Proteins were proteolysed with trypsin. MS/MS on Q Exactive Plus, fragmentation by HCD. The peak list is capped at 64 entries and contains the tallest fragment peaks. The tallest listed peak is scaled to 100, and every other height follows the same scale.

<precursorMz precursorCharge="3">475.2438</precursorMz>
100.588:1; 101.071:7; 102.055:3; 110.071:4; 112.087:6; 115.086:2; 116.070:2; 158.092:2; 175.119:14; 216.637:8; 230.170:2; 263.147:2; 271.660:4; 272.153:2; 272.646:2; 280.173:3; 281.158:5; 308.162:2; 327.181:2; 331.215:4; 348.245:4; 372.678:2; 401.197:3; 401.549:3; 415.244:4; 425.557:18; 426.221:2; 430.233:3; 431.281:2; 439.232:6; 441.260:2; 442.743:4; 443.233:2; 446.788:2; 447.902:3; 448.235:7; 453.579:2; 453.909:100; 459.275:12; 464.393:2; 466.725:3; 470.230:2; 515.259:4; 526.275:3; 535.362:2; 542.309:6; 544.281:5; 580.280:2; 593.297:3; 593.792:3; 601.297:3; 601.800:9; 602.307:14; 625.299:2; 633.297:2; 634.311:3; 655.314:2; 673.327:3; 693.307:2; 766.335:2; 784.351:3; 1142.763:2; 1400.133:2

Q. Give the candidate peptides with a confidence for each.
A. [TMT6plex]-TQM[Oxidation]QEETRR [98%]

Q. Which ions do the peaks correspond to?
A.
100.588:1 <n/a>; 101.071:7 <imm Q>; 102.055:3 <imm E>; 110.071:4 <n/a>; 112.087:6 <imm R-NH3>; 115.086:2 <n/a>; 116.070:2 <n/a>; 158.092:2 <y1-NH3>; 175.119:14 <y1>; 216.637:8 <y3(2+)>; 230.170:2 <whole tag>; 263.147:2 <n/a>; 271.660:4 <n/a>; 272.153:2 <y4-H2O(2+)>; 272.646:2 <y4-NH3(2+)>; 280.173:3 <n/a>; 281.158:5 <y4(2+)>; 308.162:2 <n/a>; 327.181:2 <n/a>; 331.215:4 <b1>; 348.245:4 <n/a>; 372.678:2 <n/a>; 401.197:3 <y6-NH3(2+)>; 401.549:3 <n/a>; 415.244:4 <y3-NH3>; 425.557:18 <n/a>; 426.221:2 <n/a>; 430.233:3 <n/a>; 431.281:2 <a2>; 439.232:6 <n/a>; 441.260:2 <b2-H2O>; 442.743:4 <n/a>; 443.233:2 <n/a>; 446.788:2 <n/a>; 447.902:3 <n/a>; 448.235:7 <n/a>; 453.579:2 <n/a>; 453.909:100 <p-CH4SO(3+)>; 459.275:12 <b2>; 464.393:2 <n/a>; 466.725:3 <n/a>; 470.230:2 <n/a>; 515.259:4 <n/a>; 526.275:3 <n/a>; 535.362:2 <n/a>; 542.309:6 <b3-CH4SO>; 544.281:5 <y4-NH3>; 580.280:2 <n/a>; 593.297:3 <n/a>; 593.792:3 <n/a>; 601.297:3 <n/a>; 601.800:9 <n/a>; 602.307:14 <n/a>; 625.299:2 <b8(2+)>; 633.297:2 <n/a>; 634.311:3 <n/a>; 655.314:2 <n/a>; 673.327:3 <y5-NH3>; 693.307:2 <n/a>; 766.335:2 <n/a>; 784.351:3 <n/a>; 1142.763:2 <n/a>; 1400.133:2 <n/a>

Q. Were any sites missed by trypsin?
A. The sequence shows 1: after R8.